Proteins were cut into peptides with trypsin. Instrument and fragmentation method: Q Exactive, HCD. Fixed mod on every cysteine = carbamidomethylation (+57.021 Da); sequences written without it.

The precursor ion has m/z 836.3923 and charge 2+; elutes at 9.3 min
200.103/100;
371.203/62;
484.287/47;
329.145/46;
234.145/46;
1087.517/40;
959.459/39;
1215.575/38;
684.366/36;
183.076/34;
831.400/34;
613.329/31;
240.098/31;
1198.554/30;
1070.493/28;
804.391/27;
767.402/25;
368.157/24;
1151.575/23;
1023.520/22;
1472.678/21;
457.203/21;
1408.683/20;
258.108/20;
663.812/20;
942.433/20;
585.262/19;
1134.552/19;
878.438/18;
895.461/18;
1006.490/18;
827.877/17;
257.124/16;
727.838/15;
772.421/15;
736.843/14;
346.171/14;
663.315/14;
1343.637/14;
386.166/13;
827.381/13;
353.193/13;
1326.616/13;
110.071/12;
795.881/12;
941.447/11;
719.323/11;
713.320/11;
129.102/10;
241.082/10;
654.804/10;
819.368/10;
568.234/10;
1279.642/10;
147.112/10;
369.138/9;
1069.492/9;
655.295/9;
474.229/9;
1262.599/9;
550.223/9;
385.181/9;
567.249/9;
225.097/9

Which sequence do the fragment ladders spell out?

The precursor appears at m/z 836.3923 with charge 2+; its neutral mass is 1670.770 Da.

Reading from the C-terminal end, the y series starts at water plus a proton (19.018):
y1 147.112: +128.094 = K
y2 234.145: +87.033 = S
y3 371.203: +137.058 = H
y4 484.287: +113.084 = L/I
y5 613.329: +129.042 = E
y6 684.366: +71.037 = A
y7 831.400: +147.034 = M(+15.99)
y8 959.459: +128.059 = Q
y9 1087.517: +128.058 = Q
y10 1215.575: +128.058 = Q
y11 1343.637: +128.062 = Q
y12 1472.678: +129.041 = E
The whole peptide (MH+) lies 199.10 above the last y ion, matching possibly A + Q (order not shown)

b series from the N-terminal end, starting value H+ (1.007):
b2 200.103: +199.096 = possibly A + Q (order not shown)
b3 329.145: +129.042 = E
b4 457.203: +128.058 = Q
b5 585.262: +128.059 = Q
b6 713.320: +128.058 = Q

Result: {199.096}EQQQQM(ox)AELHSK, incomplete where a mass is shown. Each L may be isoleucine.

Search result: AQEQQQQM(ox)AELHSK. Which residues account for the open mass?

199.096 = AQ (calculated 199.096)
The whole peptide comes to 1670.768 Da, against 1670.770 measured.

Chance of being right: 99%
Peaks accounted for: 110.071 [immonium H], 129.102 [y1-H2O], 147.112 [y1], 183.076 [b2-NH3], 200.103 [b2], 225.097 [int HS], 234.145 [y2], 240.098 [int QE-H2O], 257.124 [int QQ], 258.108 [int QE], 329.145 [b3], 353.193 [y3-H2O], 368.157 [int QEQ-H2O], 371.203 [y3], 385.181 [int QQQ], 386.166 [int QEQ], 457.203 [b4], 484.287 [y4], 567.249 [b5-H2O], 568.234 [b5-NH3], 585.262 [b5], 613.329 [y5], 663.315 [y11-H2O++], 663.812 [y11-NH3++], 684.366 [y6], 713.320 [b6], 727.838 [y12-H2O++], 736.843 [y12++], 767.402 [y7-CH4SO], 804.391 [precursor-CH4SO++], 827.381 [precursor-H2O++], 827.877 [precursor-NH3++], 831.400 [y7], 895.461 [y8-CH4SO], 941.447 [y8-H2O], 942.433 [y8-NH3], 959.459 [y8], 1023.520 [y9-CH4SO], 1070.493 [y9-NH3], 1087.517 [y9], 1151.575 [y10-CH4SO], 1198.554 [y10-NH3], 1215.575 [y10], 1279.642 [y11-CH4SO], 1326.616 [y11-NH3], 1343.637 [y11], 1408.683 [y12-CH4SO], 1472.678 [y12]